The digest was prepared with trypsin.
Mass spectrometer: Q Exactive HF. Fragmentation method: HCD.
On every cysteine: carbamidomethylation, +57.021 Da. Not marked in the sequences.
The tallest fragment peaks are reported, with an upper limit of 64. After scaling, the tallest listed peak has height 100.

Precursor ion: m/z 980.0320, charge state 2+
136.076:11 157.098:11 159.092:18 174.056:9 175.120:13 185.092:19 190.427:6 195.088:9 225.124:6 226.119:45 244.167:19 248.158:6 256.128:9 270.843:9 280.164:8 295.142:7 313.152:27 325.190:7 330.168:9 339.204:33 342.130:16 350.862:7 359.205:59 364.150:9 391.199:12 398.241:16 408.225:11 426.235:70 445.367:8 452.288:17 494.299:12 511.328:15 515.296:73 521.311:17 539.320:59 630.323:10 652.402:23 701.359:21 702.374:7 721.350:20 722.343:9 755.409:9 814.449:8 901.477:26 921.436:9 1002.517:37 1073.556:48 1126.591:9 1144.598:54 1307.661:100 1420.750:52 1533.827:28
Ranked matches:
* SPQLLIYAATSLADGVPSR (prob. 0.99)
Modified residues: none
Formula: C87H143N23O28
Theoretical neutral mass: 1958.0473 Da
Precursor mass error: +1.1 ppm
Explained intensity: 80%
Bond coverage: 15 of 18
Neutral mass: 1958.049 Da
Residues the ladder does not order: S1-P2, G15-V16, P17-S18
Ion assignments: 136.076 (imm Y) | 157.098 (a2) | 175.120 (y1) | 185.092 (b2) | 226.119 (internal PQ) | 295.142 (b3-H2O) | 313.152 (b3) | 339.204 (internal PQL) | 359.205 (y3) | 398.241 (a4) | 408.225 (b4-H2O) | 426.235 (b4) | 452.288 (internal PQLL) | 511.328 (a5) | 515.296 (y5) | 521.311 (b5-H2O) | 539.320 (b5) | 630.323 (y6) | 652.402 (b6) | 701.359 (y7) | 814.449 (y8) | 901.477 (y9) | 1002.517 (y10) | 1073.556 (y11) | 1126.591 (y12-H2O) | 1144.598 (y12) | 1307.661 (y13) | 1420.750 (y14) | 1533.827 (y15)